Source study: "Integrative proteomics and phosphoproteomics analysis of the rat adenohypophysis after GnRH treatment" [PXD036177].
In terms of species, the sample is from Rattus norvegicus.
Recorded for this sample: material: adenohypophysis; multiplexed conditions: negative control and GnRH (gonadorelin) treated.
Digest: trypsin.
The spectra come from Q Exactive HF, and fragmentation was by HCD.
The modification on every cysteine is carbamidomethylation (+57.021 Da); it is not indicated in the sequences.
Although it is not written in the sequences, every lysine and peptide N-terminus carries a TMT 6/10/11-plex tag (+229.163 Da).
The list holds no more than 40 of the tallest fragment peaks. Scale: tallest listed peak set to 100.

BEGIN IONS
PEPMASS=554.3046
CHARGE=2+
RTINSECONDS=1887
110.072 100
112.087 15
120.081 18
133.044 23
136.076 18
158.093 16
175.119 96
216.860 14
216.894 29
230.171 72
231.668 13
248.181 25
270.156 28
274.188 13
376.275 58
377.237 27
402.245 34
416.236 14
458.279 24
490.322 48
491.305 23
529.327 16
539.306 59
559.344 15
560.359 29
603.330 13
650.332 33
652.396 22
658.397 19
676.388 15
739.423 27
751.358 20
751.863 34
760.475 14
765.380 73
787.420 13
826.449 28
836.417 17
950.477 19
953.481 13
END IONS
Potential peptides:
1. LDAFQER, probability 0.90
Theoretical neutral mass: 1106.5923 Da
Error: +2.1 ppm
Backbone bonds with an ion: 4 of 6
Source protein: Scaffold attachment factor B2 (Safb2, A0A8I6AJV7)
Position in protein: 695-701
Species: Rattus norvegicus
Residues the ladder does not order: L1-D2, Q5-E6
Fragment assignments:
112.09  imm. R-NH3
120.08  imm. F
158.09  y1-NH3
175.12  y1
230.17  cleaved tag
458.28  b2
529.33  b3
650.33  y5
676.39  b4
787.42  b5-NH3